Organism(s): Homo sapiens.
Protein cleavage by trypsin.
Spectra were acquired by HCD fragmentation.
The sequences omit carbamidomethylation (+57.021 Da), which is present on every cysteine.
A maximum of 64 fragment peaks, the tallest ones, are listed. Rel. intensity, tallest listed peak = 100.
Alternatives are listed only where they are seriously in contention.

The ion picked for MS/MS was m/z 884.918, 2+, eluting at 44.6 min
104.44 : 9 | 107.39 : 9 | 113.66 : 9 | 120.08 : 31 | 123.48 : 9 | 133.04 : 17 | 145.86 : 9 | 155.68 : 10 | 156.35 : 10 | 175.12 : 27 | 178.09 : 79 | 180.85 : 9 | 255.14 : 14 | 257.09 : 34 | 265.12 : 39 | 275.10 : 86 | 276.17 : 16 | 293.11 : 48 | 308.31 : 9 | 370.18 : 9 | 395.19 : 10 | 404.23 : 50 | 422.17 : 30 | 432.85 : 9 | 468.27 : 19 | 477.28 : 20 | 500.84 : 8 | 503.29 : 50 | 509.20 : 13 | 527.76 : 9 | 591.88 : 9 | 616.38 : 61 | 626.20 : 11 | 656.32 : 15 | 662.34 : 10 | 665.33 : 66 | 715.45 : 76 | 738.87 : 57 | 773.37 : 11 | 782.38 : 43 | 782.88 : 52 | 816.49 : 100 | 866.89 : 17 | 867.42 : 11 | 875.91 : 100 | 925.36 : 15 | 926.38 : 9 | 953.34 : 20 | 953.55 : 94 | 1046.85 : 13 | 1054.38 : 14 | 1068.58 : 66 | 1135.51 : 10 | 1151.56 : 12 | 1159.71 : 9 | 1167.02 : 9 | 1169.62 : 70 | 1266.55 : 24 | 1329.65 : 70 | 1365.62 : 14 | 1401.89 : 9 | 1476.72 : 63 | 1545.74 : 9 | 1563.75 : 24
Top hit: (ac)-YSFCTDHTVLVQTR (99%)
Mods: acetylation on the N-terminus
Monoisotopic mass: 1767.8250 Da
Bond coverage: 13 of 13
Taxon: Homo sapiens
Observed mass: 1767.821 Da
Order not shown by the fragments: none
Identified fragments:
120.08: imm(F)
133.04: imm(C(cam))
175.12: y1
178.09: a1
265.12: a2
275.10: b2-18
276.17: y2
293.11: b2
404.23: y3
422.17: b3-18
468.27: y8-18^2
477.28: y8^2
503.29: y4
616.38: y5
656.32: y11-18^2
665.33: y11^2
715.45: y6
738.87: y12^2
773.37: y13-18^2
782.38: y13^2
782.88: y13^2+i
816.49: y7
875.91: prec-18^2
953.34: b7
953.55: y8
1054.38: b8
1068.58: y9
1169.62: y10
1266.55: b10
1329.65: y11
1365.62: b11
1476.72: y12
1545.74: y13-18
1563.75: y13